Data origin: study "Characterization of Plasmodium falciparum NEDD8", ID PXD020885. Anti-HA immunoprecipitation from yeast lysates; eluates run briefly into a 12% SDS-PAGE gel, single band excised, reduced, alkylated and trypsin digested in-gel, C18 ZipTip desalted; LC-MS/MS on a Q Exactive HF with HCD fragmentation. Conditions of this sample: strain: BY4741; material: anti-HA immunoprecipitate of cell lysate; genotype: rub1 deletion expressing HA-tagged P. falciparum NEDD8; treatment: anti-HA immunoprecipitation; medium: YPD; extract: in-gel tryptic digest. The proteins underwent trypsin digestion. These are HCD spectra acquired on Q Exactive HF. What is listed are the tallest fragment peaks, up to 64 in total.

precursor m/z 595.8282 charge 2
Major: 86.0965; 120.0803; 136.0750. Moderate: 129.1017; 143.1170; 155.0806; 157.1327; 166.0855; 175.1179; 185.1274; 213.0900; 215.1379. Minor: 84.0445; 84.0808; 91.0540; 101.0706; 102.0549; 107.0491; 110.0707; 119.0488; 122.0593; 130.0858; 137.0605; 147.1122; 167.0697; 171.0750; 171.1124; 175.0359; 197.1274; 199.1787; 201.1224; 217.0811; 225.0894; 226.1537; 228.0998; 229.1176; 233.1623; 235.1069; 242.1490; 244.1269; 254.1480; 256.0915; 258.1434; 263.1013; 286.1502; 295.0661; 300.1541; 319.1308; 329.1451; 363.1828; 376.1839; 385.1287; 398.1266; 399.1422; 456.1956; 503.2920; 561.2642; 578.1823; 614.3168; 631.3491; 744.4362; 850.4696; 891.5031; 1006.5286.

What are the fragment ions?
y1 +R	175.1179
y4 +SLQ	503.2920
y5 +Q	631.3491
y6 +L	744.4362
y7 +F	891.5031
y8 +D	1006.5286
b2 +AI	185.1274
b3 +D	300.1541
y2-NH3	286.1502
y5-NH3	614.3168
a2	157.1327
internal-IDF	376.1839
Q-NH3 immonium	84.0445
L/I immonium	86.0965
Q immonium	101.0706
F immonium	120.0803

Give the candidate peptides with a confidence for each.
- AIDFLQSLQR (99%)

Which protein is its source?
Transcription elongation factor SPT6 (SPT6, P23615), residues 959 to 968.

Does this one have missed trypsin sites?
Zero.

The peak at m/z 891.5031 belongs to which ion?
The peak at m/z 891.5031 belongs to y7, i.e. the last 7 residues (FLQSLQR), charge 1+.

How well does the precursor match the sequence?
The theoretical m/z is 595.8300, which gives an error of -3.1 ppm.